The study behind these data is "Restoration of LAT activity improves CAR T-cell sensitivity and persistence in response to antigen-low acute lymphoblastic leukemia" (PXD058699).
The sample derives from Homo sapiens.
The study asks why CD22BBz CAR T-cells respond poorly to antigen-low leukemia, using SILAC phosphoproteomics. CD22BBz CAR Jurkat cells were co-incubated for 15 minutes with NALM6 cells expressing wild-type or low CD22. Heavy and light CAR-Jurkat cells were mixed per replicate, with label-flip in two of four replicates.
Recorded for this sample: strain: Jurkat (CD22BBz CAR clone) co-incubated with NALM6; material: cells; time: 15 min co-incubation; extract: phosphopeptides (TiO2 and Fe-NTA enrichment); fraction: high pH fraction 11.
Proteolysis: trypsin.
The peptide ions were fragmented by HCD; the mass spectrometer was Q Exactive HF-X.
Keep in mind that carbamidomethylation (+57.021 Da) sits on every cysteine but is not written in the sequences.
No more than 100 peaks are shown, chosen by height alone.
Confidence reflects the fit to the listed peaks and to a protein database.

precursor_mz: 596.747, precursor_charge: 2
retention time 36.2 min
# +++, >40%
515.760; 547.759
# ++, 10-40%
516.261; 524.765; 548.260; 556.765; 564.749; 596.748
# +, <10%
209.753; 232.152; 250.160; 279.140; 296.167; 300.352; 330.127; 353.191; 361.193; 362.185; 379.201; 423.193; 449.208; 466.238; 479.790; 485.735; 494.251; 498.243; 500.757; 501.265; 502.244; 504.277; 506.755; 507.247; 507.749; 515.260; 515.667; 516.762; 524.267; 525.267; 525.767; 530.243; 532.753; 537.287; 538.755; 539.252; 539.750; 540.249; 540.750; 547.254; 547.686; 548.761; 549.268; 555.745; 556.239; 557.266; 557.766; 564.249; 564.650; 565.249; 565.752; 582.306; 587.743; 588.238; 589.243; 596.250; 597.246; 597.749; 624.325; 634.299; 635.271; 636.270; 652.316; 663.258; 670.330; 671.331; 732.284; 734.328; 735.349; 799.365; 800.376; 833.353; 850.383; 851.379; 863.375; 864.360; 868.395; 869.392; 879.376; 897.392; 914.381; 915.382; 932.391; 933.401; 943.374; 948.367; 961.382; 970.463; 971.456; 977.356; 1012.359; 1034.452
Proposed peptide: R[Label:13C(6)]S[Phospho]EGFSM[Oxidation]DR[Label:13C(6)] (strong, 95%)
Mods: a heavy SILAC label on R1, phosphorylation on S2, oxidation on M7 and a heavy SILAC label on R9
Elemental formula: C31[13C]12H70N15O20PS
Monoisotopic mass: 1191.4782 Da
Explained intensity: 42%
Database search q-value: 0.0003
Order not shown by the fragments: R1-S2, G4-F5, S6-M7
Marked peaks: 232.152 is b2-H3PO4, 279.140 is y2-NH3, 296.167 is y2, 330.127 is b2, 361.193 is b3-H3PO4, 466.238 is y4-CH4SO, 530.243 is y4, 547.759 is precursor-H3PO4²⁺, 548.260 is precursor-H3PO4²⁺ 13C, 548.761 is precursor-H3PO4²⁺ 13C2, 549.268 is precursor-H3PO4²⁺ 13C3, 564.749 is precursor-CH4SO²⁺, 565.249 is precursor-CH4SO²⁺ 13C, 565.752 is precursor-CH4SO²⁺ 13C2, 587.743 is precursor-H2O²⁺, 588.238 is precursor-NH3²⁺, 596.748 is precursor²⁺, 597.246 is precursor²⁺ 13C, 597.749 is precursor²⁺ 13C2, 635.271 is a5, 636.270 is a5 13C, 652.316 is b6-H3PO4, 663.258 is b5, 670.330 is y6-CH4SO, 671.331 is y6-CH4SO 13C, 732.284 is b6-H2O, 734.328 is y6, 799.365 is b7-H3PO4, 863.375 is y7, 914.381 is b8-H3PO4, 915.382 is b8-H3PO4 13C, 932.391 is y8-H3PO4, 933.401 is y8-H3PO4 13C, 1012.359 is b8